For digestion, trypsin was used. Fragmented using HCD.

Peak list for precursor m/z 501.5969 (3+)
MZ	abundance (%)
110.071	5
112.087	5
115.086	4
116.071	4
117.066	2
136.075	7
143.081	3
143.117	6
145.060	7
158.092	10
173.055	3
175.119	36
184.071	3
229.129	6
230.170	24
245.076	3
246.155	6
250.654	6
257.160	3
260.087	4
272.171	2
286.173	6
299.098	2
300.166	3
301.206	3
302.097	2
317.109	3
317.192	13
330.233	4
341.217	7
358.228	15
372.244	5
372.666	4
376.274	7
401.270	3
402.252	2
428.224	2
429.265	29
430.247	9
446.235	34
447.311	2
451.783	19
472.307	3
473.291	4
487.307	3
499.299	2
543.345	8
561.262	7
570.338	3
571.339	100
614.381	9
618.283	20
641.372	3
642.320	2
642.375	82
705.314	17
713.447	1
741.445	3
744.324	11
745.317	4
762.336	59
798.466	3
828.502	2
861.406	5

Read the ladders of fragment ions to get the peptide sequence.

Charge 3+ and m/z 501.5969 put the neutral mass of the precursor at 1501.769 Da.

y series | from C-terminus | start H2O + H+ (19.018):
y1 175.119: +156.101 = R
y2 246.155: +71.036 = A
y3 317.192: +71.037 = A
y4 446.235: +129.043 = E
y5 561.262: +115.027 = D
y6 618.283: +57.021 = G
y7 705.314: +87.031 = S
y8 762.336: +57.022 = G
y9 861.406: +99.070 = V
Remaining mass between the last y ion and MH+: 641.37 = a gap, not read here

With a proton (1.007) as the starting point, the b ladder from the N-terminus reads:
b1 358.228: +357.221 = Q with the terminal +229.16
b2 429.265: +71.037 = A
b4 571.339: +142.074 = perhaps A + A
b5 642.375: +71.036 = A
b6 741.445: +99.070 = V
b7 798.466: +57.021 = G

That gives [TMT6plex]-QA[142.074 Da]AVGSGDEAAR; these steps do not settle the rest.

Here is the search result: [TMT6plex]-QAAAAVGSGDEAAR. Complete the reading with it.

142.074: AA, 142.074 by calculation
Whole peptide: calculated 1501.769 Da, measured 1501.769.

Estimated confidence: high, 99%
Annotation: 112.087 imm. R-NH3, 115.086 internal AA-CO, 117.066 internal GS-CO, 143.081 internal AA, 145.060 internal GS, 158.092 y1-NH3, 173.055 internal GD, 175.119 y1, 229.129 y2-NH3, 230.170 tag ion, 245.076 internal DE, 246.155 y2, 260.087 internal SGD, 300.166 y3-NH3, 302.097 internal GDE, 317.109 internal GSGD, 317.192 y3, 330.233 a1, 358.228 b1, 372.666 y8-H2O^2, 401.270 a2, 428.224 y4-H2O, 429.265 b2, 446.235 y4, 472.307 a3, 543.345 a4, 561.262 y5, 571.339 b4, 614.381 a5, 618.283 y6, 642.375 b5, 705.314 y7, 713.447 a6, 741.445 b6, 744.324 y8-H2O, 762.336 y8, 798.466 b7, 861.406 y9